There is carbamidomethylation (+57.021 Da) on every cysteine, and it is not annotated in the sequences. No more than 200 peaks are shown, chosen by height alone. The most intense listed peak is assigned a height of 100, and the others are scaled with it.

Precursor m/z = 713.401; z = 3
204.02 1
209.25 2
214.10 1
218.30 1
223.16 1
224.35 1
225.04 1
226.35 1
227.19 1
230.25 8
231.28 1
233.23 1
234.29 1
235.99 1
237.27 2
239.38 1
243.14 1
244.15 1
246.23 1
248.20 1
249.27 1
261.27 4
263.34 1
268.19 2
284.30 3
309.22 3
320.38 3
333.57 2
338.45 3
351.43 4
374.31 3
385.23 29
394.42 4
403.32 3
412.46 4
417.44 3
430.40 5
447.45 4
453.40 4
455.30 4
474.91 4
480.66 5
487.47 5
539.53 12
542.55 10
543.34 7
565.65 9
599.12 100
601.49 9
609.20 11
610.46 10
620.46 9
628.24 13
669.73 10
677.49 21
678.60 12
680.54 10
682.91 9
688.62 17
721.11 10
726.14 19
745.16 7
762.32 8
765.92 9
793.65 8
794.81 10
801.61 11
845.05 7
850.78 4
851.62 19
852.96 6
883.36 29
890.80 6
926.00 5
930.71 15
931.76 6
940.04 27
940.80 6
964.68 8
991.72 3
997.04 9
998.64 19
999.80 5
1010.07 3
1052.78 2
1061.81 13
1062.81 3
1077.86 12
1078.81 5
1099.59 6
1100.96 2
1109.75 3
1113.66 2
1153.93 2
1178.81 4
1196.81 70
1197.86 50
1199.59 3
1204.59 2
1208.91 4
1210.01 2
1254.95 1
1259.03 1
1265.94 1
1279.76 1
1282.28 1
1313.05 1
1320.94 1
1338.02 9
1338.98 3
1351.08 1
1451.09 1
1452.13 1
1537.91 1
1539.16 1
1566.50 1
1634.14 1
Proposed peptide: LAGPVEIIGNIMEISNLLNK (secure)
Modifications: none
Formula: C95H164N24O29S
Monoisotopic mass: 2137.1817 Da
Intensity explained: 28%
Bond coverage: 13 of 19
Source protein: SH3 and PX domain-containing protein 2A (SH3PXD2A, Q5TCZ1)
Protein positions: 334-353
Species: Homo sapiens
Precursor neutral mass: 2137.181 Da
Ion assignments: 261.27 y(2), 374.31 y(3), 487.47 y(4), 539.53 b(11)^2 or a(6), 601.49 y(5), 669.73 b(13)^2, 680.54 b(7), 688.62 y(6), 721.11 y(13)-H2O^2, 726.14 b(14)^2, 793.65 b(8), 801.61 y(7), 850.78 b(9), 883.36 b(17)^2, 930.71 y(8), 931.76 y(8) iso1, 964.68 b(10), 997.04 b(19)^2, 1061.81 y(9), 1062.81 y(9) iso1, 1077.86 b(11), 1078.81 b(11) iso1, 1208.91 b(12), 1210.01 b(12) iso1, 1338.02 b(13), 1338.98 b(13) iso1

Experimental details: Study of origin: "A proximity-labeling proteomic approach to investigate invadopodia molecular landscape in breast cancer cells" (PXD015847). Material from Homo sapiens was analysed. Recorded for this sample: strain: MDA-MB-231; material: cells; extract: avidin pulldown of biotinylated proteins. The peptides come from proteins digested with trypsin. Mass spectrometer used: LTQ Orbitrap Velos. MS2 resolution: low (0.5 m/z tolerance).